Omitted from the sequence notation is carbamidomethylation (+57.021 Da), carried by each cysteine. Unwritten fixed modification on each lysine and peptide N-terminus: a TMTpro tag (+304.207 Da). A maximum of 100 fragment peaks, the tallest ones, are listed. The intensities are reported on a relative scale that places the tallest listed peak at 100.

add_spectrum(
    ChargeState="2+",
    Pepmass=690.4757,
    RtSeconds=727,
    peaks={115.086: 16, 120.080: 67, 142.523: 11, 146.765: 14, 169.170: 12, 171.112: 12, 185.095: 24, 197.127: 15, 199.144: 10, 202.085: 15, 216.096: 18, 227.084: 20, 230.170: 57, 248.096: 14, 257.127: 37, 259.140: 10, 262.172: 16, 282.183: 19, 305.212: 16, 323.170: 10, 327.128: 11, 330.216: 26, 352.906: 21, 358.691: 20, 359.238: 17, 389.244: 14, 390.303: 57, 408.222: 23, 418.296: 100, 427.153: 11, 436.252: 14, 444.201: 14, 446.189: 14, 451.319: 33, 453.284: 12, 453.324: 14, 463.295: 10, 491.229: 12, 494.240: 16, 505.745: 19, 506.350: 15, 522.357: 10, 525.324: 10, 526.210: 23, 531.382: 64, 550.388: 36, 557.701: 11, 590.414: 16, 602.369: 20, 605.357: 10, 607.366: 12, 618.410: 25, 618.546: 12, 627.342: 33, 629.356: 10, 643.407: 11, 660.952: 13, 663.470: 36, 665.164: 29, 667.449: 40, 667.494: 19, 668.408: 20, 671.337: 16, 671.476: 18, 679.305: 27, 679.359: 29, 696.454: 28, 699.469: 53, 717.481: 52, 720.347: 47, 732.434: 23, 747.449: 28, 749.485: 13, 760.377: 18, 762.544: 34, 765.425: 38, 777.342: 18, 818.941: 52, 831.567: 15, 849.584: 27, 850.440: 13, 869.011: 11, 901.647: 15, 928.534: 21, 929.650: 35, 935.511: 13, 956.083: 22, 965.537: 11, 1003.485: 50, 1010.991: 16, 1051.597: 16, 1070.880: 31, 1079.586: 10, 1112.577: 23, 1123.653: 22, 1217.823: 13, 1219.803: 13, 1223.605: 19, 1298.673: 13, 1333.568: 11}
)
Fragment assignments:
  451.319 y1 +K
  550.388 y2 +V
  663.470 y3 +I
  762.544 y4 +V
  849.584 y5 +S
  418.296 b1 +L
  531.382 b2 +L
  618.410 b3 +S
  717.481 b4 +V
  929.650 b6 +IV
  831.567 y5-H2O
  699.469 b4-H2O
  390.303 a1
  590.414 a3
  305.212 intact tag
Call: LLSVIVK 45% or LLSVLVK 45%
I/L variants: identical fragment masses.
Observed mass: 1378.937 Da

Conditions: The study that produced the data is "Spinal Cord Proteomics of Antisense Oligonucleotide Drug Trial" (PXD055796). This one is from Homo sapiens. The sample: run type: fraction series; material: spinal cord tissue; extract: high-pH reversed-phase peptide fraction; fraction: 54. The enzyme used for digestion was trypsin. Recorded with HCD fragmentation (instrument: Orbitrap Astral).